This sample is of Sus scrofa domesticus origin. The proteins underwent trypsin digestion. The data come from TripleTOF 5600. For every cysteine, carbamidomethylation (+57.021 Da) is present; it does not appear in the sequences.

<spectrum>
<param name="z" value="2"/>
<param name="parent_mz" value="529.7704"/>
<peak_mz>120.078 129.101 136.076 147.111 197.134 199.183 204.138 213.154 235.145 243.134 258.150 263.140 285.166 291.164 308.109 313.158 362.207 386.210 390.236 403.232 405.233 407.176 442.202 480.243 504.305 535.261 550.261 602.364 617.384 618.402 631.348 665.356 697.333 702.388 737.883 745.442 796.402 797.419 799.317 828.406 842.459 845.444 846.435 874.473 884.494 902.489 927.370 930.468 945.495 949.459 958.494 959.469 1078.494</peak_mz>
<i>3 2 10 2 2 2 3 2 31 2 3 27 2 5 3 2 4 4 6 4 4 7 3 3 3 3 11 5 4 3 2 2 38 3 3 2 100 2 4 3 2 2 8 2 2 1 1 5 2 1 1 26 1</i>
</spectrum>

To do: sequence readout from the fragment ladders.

With m/z 529.7704 and charge 2+, the precursor has a neutral mass of 1057.526 Da.

We read the y series from the C-terminus, starting from water plus a proton (19.018):
y1 147.111: +128.093 = K
y2 204.138: +57.027 = G
y3 291.164: +87.026 = S
y4 390.236: +99.072 = V
y5 550.261: +160.025 = C(+57.02)
y6 697.333: +147.072 = F
y7 796.402: +99.069 = V
y8 959.469: +163.067 = Y
Gap from the last y ion to MH+: 99.06 = V

b ions in order from the N-terminus, measured from a proton (1.007):
b2 263.140: +262.133 = possibly V + Y (order not shown)
b3 362.207: +99.067 = V

Match = VYVFCVSGK, mass (calc.) = 1057.527 Da.

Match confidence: high, 99%
Ions assigned: 120.08 -> F immonium, 129.10 -> y1-H2O, 136.08 -> Y immonium, 147.11 -> y1, 204.14 -> y2, 235.15 -> a2, 263.14 -> b2, 291.16 -> y3, 308.11 -> internal-FC, 362.21 -> b3, 390.24 -> y4, 407.18 -> internal-VFC, 480.24 -> y8++, 550.26 -> y5, 697.33 -> y6, 796.40 -> y7, 959.47 -> y8